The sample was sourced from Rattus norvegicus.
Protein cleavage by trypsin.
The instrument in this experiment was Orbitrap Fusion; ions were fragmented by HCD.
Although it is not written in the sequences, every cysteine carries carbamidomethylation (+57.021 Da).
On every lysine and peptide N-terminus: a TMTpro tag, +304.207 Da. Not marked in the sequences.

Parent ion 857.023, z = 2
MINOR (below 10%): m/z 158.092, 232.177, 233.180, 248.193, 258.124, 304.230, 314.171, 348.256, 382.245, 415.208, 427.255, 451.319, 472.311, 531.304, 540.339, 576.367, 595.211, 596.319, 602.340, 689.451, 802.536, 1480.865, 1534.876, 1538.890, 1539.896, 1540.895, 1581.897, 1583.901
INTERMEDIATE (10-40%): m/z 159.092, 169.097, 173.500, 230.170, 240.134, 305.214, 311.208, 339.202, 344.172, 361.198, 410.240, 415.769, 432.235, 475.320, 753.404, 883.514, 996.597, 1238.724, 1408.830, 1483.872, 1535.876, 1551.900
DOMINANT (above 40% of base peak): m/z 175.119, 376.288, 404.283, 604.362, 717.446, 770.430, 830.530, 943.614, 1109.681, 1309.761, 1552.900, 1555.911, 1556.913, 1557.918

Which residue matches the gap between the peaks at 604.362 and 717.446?
The distance between the peaks is 113.084, which fits the residue mass of leucine or isoleucine (L/I), 113.084.

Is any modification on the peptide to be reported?
Nope.

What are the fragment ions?
158.092 y1-NH3
159.092 immonium W
169.097 internal-PA
175.119 y1
240.134 internal-PAA
258.124 internal-AW
305.214 whole tag
314.171 internal-AEL
339.202 internal-PAAV
344.172 y2-NH3
361.198 y2
376.288 a1
404.283 b1
410.240 internal-PAAVA
415.208 y3-NH3
427.255 internal-AELL
432.235 y3
475.320 b2
531.304 y4
576.367 a3
596.319 internal-PAAVAW
602.340 y5
604.362 b3
689.451 a4
717.446 b4
753.404 y7-NH3
770.430 y7
802.536 a5
830.530 b5
883.514 y8
943.614 b6
996.597 y9
1109.681 y10
1238.724 y11
1309.761 y12

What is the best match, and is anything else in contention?
VAELLLPAAVAWR (confidence 99%)

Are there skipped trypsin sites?
The peptide contains none.

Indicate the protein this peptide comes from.
Queuosine 5'-phosphate N-glycosylase/hydrolase (Qng1, A6KAK3), residues 33 to 45.

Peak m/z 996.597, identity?
m/z 996.597 represents y9, namely the last 9 residues (LLPAAVAWR), charge 1+.

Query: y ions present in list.
y1, y2, y3, y4, y5, y7, y8, y9, y10, y11 and y12.